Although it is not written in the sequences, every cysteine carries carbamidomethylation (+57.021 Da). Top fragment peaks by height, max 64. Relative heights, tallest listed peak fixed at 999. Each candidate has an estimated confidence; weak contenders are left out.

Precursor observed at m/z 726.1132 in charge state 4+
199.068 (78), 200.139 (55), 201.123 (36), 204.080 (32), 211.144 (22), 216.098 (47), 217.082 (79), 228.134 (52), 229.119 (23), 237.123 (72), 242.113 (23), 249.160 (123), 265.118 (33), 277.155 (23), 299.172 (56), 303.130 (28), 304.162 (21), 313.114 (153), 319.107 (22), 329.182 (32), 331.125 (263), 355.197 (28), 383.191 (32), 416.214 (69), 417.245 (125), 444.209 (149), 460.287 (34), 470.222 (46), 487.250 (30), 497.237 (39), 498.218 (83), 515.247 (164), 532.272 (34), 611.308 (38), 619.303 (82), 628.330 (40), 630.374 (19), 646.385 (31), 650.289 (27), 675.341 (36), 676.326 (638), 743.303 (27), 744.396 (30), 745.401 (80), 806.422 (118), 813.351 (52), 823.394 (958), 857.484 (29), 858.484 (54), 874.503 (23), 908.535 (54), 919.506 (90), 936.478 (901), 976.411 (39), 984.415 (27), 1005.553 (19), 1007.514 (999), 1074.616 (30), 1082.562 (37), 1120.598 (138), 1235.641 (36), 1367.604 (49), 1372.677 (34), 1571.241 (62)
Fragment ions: 460.29 = y4; 646.39 = y6 +SV; 806.42 = y7 +C; 919.51 = y8 +I; 1082.56 = y9 +Y; 242.11 = b3 +SPG; 743.30 = b7
Assignment: SPGEAWDVVNNTGLKNHYICSVLATR (90%)
Monoisotopic mass: 2900.4239 Da
Precursor error: -0.1 ppm
Intensity explained: 5%
Bonds covered: 7 of 25
Protein match: Dehydrogenase/reductase SDR family member 1 (A0A5K4F1L1)
Location: 122-147

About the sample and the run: This sample is of Schistosoma mansoni origin. Sample conditions: material: esophageal fragment; time: adult, 45 days after mouse infection. The peptides result from digestion with trypsin.